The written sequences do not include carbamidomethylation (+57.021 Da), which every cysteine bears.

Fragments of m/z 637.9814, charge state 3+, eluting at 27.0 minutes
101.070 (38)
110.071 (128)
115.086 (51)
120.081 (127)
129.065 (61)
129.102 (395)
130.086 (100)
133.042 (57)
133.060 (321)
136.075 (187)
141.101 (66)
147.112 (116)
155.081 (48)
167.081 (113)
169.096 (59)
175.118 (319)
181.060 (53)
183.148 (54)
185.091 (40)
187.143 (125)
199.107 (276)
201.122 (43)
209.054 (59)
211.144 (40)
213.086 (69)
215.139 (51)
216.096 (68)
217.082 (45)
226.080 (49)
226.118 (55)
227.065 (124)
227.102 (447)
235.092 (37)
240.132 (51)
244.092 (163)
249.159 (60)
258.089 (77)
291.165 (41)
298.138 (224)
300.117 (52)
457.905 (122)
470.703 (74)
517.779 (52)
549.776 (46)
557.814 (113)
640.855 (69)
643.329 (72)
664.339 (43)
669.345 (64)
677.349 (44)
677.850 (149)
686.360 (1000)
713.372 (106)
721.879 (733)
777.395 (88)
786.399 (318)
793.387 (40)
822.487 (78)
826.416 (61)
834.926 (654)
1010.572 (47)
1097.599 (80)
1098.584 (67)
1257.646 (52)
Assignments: y1 +R at 175.118, y11²⁺ at 557.814, y13²⁺ +PC at 686.360, y14²⁺ +A at 721.879, y15²⁺ +E at 786.399, y16²⁺ +P at 834.926, b2 +DQ at 244.092, y8-NH3 at 822.487, y10-NH3 at 1010.572, y11-NH3 at 1097.599, y13-H2O²⁺ at 677.349, y13-NH3²⁺ at 677.850, y14-NH3²⁺ at 713.372, y15-H2O²⁺ at 777.395, y16-NH3²⁺ at 826.416, b2-H2O at 226.080, b2-NH3 at 227.065, a2 at 216.096, AP-CO internal at 141.101, GP internal at 155.081, AP internal at 169.096, PE-CO internal at 199.107, QP internal at 226.118, PE internal at 227.102, PC internal at 258.089, PEA internal at 298.138, imm Q at 101.070, imm C(cam) at 133.042
Plausible peptides:
1. DQPEAPCSSTGPRLAVAR [0.90]
PTMs: only the fixed ones
Calculated mass: 1910.9269 Da
Share of listed intensity explained: 64%
Cleavages seen: 6 of 17
Precursor neutral mass: 1910.922 Da
Order taken from the database: D1-Q2, P6-C7, S8-A17

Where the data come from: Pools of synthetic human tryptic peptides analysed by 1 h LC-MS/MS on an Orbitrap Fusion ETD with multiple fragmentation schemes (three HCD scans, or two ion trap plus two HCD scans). These are HCD spectra. Source: synthetic peptides.